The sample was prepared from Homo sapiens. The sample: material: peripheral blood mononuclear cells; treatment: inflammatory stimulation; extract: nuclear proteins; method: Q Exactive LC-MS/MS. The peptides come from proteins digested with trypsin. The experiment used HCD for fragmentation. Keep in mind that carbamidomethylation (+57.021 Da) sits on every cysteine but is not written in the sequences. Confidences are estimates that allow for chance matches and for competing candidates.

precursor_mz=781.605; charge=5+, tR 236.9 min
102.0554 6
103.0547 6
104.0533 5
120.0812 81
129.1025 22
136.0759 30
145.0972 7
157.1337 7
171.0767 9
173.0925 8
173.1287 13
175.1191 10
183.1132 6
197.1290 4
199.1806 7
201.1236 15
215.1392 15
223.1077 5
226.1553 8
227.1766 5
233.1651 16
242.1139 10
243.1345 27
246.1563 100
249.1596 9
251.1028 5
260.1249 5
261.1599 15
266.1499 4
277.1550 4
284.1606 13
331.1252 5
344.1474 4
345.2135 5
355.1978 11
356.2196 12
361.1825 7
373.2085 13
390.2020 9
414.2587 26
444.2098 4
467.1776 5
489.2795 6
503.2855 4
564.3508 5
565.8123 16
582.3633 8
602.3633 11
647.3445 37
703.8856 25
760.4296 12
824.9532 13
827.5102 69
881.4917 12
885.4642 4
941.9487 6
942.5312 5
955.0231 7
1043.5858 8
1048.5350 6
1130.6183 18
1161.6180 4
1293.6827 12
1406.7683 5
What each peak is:
| m/z | ion |
|---|---|
| 175.1191 | y1 +R |
| 246.1563 | y2 +A |
| 361.1825 | y3 +D |
| 489.2795 | y4 +K |
| 602.3633 | y5 +L |
| 827.5102 | y7 +PK |
| 414.2587 | y7²⁺ |
| 942.5312 | y8 +D |
| 1043.5858 | y9 +T |
| 1130.6183 | y10 +S |
| 565.8123 | y10²⁺ |
| 1293.6827 | y11 +Y |
| 647.3445 | y11²⁺ |
| 1406.7683 | y12 +L |
| 703.8856 | y12²⁺ |
| 760.4296 | y13²⁺ +I |
| 824.9532 | y14²⁺ +E |
| 881.4917 | y15²⁺ +L |
| 955.0231 | y16²⁺ +F |
| 201.1236 | b2 +IS |
| 373.2085 | b4 +TA |
| 941.9487 | b17²⁺ |
| 183.1132 | b2-H2O |
| 284.1606 | b3-H2O |
| 355.1978 | b4-H2O |
| 173.1287 | a2 |
| 345.2135 | a4 |
| 145.0972 | int(TA-CO) |
| 173.0925 | int(TA) |
| 197.1290 | int(LT-H2O) |
| 199.1806 | int(IL-CO) |
| 215.1392 | int(LT) |
| 223.1077 | int(YS-CO) |
| 226.1553 | int(PK) |
| 227.1766 | int(IL) |
| 233.1651 | int(IF-CO) |
| 242.1139 | int(STA-H2O) |
| 243.1345 | int(LE) |
| 249.1596 | int(LY-CO) |
| 251.1028 | int(YS) |
| 260.1249 | int(STA) |
| 261.1599 | int(IF) |
| 277.1550 | int(LY) |
| 331.1252 | int(TDN) |
| 344.1474 | int(IDD) |
| 356.2196 | int(LEI) |
| 390.2020 | int(FLE) |
| 444.2098 | int(LTDN) |
| 467.1776 | int(YSTD) |
| 503.2855 | int(IFLE) |
| 582.3633 | int(PKLKD) |
| 102.0554 | Imm-E |
| 104.0533 | Imm-M |
| 120.0812 | Imm-F |
| 136.0759 | Imm-Y |
Peptide: ISTAIDDMEAYTKLTDNIFLEILYSTDPKLKDAR (prob. 0.99)
Chemical formula: C174H279N41O58S
Bonds covered: 18 of 33
Protein: Deoxynucleoside triphosphate triphosphohydrolase SAMHD1 (SAMHD1, Q9Y3Z3)
Protein positions: 409-442
Species: Homo sapiens
Order taken from the database: I1-S2, T3-A4, I5-N17, P28-K29